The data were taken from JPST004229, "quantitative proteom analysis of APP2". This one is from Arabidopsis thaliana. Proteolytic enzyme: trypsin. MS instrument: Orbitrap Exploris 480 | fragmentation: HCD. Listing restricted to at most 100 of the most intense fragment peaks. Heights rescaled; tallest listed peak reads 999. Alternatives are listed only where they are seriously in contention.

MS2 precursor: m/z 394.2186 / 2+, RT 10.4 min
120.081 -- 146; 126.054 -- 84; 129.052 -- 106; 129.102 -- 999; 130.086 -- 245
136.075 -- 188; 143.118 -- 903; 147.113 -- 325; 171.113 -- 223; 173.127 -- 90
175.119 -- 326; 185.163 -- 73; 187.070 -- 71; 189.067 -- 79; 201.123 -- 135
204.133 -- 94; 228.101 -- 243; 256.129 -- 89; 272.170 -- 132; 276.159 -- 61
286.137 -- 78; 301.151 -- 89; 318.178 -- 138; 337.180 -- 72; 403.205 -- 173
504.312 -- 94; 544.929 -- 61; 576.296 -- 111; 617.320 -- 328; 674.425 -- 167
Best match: AVDALNGK
Assignment confidence: 0.98
Molecular formula: C33H58N10O12
Theoretical neutral mass: 786.4236 Da
Mass error: -1.2 ppm
Explained intensity: 59%
Backbone bonds with an ion: 5 of 7
Observed mass: 786.423 Da
Stretches of unproven order: A1-V2, A4-L5
Interpreted peaks: {"129.102": "y1-H2O", "143.118": "a2", "617.320": "y6", "147.113": "y1", "130.086": "y1-NH3", "171.113": "b2", "318.178": "y3", "204.133": "y2", "301.151": "y3-NH3", "286.137": "b3", "187.070": "internal-DA"}